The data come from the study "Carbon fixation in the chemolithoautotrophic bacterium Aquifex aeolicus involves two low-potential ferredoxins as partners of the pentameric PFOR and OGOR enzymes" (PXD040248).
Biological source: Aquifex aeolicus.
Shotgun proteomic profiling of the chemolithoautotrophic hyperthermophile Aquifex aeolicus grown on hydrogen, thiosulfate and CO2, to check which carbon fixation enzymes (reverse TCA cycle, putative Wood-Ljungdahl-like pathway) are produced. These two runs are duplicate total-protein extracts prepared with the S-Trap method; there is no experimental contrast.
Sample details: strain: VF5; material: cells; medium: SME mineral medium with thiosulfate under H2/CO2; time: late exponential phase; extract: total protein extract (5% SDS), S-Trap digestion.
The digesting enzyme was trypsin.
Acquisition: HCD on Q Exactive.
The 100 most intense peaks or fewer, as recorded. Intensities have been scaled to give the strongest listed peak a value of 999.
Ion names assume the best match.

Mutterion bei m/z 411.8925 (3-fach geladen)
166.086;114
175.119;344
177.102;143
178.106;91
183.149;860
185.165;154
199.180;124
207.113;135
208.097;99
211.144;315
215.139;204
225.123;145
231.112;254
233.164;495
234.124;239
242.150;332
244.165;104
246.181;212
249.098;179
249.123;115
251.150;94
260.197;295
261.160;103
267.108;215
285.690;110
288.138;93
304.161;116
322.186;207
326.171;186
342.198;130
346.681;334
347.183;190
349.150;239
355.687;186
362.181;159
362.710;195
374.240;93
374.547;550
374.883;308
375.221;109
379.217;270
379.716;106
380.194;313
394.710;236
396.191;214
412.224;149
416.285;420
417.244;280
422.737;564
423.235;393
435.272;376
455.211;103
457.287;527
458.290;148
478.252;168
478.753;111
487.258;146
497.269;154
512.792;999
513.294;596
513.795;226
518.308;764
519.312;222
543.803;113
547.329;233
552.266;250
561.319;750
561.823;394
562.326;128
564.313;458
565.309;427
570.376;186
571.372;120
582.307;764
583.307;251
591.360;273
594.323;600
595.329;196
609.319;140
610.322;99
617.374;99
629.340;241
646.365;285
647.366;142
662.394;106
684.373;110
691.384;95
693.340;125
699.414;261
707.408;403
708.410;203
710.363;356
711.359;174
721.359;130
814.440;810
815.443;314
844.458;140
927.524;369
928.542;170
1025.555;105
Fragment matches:
m/z 594.323: y5
m/z 422.737: y7++
m/z 233.164: a2
m/z 707.408: y6
m/z 246.181: y2
m/z 708.410: y6 M+1
m/z 595.329: y5 M+1
m/z 478.252: y8-H2O++
m/z 487.258: y8++
m/z 543.803: y9++
m/z 478.753: y8-H2O++ M+1
m/z 261.160: b2
m/z 374.240: y3
Ranked matches: {"FLEHLGYQVK": "good, 90%"}
Formula: C59H88N14O15; Calculated mass: 1232.6554 Da; Intensity explained: 13%; Bonds covered: 7 of 9; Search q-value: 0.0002; Protein match: Cysteine--tRNA ligase (cysS, O67163); Protein positions: 54-63; Precursor neutral mass: 1232.656 Da
Probably mixed in: LPPLDELGRPK, charge 3, m/z 412.24; its peaks: b2 211.144, y2 244.165, y4 457.287, y6 699.414, y7 814.440, y8 927.524